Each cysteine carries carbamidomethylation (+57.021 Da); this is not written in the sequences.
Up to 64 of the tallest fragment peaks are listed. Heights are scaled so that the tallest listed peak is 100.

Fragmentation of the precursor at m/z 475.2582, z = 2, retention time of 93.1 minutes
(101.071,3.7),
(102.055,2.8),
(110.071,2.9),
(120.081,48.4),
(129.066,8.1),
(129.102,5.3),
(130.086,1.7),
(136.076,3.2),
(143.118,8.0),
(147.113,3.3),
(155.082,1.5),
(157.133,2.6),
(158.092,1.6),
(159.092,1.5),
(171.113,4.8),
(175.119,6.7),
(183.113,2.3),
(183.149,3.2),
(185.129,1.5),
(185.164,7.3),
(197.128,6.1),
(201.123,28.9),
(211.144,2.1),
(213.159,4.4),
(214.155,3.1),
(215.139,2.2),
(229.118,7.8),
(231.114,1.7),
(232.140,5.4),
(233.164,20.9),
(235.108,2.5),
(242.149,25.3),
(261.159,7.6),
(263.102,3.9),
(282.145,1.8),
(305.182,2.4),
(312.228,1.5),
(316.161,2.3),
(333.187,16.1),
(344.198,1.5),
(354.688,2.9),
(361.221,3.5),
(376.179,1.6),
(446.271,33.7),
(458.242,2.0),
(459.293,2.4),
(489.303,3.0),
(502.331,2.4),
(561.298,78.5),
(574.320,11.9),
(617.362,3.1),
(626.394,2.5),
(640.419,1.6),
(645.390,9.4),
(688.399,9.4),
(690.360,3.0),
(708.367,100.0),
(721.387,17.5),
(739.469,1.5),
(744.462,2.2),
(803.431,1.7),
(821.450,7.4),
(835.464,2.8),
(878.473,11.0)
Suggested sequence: AGLFDLTGR
Certainty: firm
Modifications: none
Molecular formula: C42H68N12O13
Calculated mass: 948.5029 Da
Precursor error: -1.1 ppm
Share of listed intensity explained: 77%
Backbone bonds with an ion: 8 of 8
Precursor neutral mass: 948.502 Da
Residues whose order the peaks leave open: none
Ion assignments: 101.071 (a2), 120.081 (F immonium), 129.066 (b2), 143.118 (int. GL-CO), 158.092 (y1-NH3), 171.113 (int. GL), 175.119 (y1), 197.128 (int. LT-H2O), 201.123 (int. DL-CO), 214.155 (a3), 215.139 (int. LT), 229.118 (int. DL), 232.140 (y2), 233.164 (int. LF-CO), 235.108 (int. FD-CO), 242.149 (b3), 261.159 (int. LF), 263.102 (int. FD), 316.161 (y3-NH3), 333.187 (y3), 354.688 (y6++), 446.271 (y4), 561.298 (y5), 690.360 (y6-H2O), 708.367 (y6), 821.450 (y7), 878.473 (y8)
Likely interfering peptide: VIVAPTTVGVLAASK/3 at m/z 475.96, with 147.113 (y1), 213.159 (b2), 305.182 (y3), 312.228 (b3), 489.303 (y5), 645.390 (y7), 744.462 (y8)

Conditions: The sample was digested using trypsin. Tandem mass spectra were obtained on Orbitrap Exploris 480 by means of HCD fragmentation.